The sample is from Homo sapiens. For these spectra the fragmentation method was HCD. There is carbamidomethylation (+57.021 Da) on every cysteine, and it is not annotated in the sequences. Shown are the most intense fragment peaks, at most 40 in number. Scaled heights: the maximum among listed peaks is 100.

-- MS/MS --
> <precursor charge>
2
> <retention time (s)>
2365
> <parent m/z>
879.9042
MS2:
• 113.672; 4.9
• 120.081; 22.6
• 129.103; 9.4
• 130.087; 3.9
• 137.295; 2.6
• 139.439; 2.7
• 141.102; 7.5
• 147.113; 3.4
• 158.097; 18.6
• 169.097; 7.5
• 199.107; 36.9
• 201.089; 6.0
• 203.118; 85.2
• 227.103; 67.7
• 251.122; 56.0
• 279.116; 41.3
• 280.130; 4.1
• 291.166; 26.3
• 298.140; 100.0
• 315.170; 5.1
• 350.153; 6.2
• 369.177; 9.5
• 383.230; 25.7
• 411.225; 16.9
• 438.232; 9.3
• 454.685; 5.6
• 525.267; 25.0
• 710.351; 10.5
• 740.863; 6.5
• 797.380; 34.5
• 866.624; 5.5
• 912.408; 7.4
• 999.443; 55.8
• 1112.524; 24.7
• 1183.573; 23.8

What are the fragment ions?
- 120.081: immonium F
- 129.103: y1-H2O
- 130.087: y1-NH3
- 141.102: AP-CO internal
- 147.113: y1
- 169.097: AP internal
- 199.107: PE-CO internal
- 201.089: EA internal
- 227.103: PE internal
- 251.122: a2
- 279.116: b2
- 280.130: APE-H2O internal
- 291.166: y3
- 298.140: APE internal
- 350.153: b3
- 369.177: APEA internal
- 411.225: PEAI internal
- 438.232: y4
- 525.267: y5
- 710.351: y7
- 797.380: y8
- 912.408: y9
- 999.443: y10
- 1112.524: y11
- 1183.573: y12

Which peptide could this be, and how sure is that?
FMAPEAISDSGQSFSGK (0.99)

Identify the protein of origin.
Calcium/calmodulin-dependent protein kinase kinase 1 (CAMKK1, Q8N5S9), residues 316 to 332.

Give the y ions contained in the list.
y1, y3, y4, y5, y7, y8, y9, y10, y11 and y12.

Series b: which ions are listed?
b2 and b3.